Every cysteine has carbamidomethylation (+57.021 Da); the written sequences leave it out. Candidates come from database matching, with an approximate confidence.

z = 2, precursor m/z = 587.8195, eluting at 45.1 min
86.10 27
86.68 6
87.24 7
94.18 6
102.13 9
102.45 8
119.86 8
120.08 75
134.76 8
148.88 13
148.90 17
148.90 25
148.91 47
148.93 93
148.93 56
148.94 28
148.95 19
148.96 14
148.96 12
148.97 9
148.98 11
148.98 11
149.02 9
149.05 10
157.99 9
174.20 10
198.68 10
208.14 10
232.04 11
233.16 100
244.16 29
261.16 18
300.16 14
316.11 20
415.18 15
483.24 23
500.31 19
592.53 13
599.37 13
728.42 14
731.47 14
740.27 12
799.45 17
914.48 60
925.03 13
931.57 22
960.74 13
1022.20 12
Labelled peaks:
244.16  y(2)
500.31  y(4)
599.37  y(5)
728.42  y(6)
799.45  y(7)
914.48  y(8)
261.16  b(2)
233.16  a(2)
300.16  internal-LDA
316.11  internal-DAE
415.18  internal-DAEV
86.10  Imm-L/I
120.08  Imm-F
Candidates:
1. FLDAEVLE(me)PK, 0.85
2. none of these, 0.15
Modifications: methylation on E8; Theoretical neutral mass: 1173.6281 Da; Error: -3.1 ppm; Backbone bonds with an ion: 6 of 9; Neutral mass: 1173.624 Da

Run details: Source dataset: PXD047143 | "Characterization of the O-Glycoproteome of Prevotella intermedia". Organism of origin: Prevotella intermedia ATCC 25611 = DSM 20706. Conditions of this sample: strain: ATCC 25611. Digestion: trypsin. These spectra were measured on Orbitrap Fusion Lumos.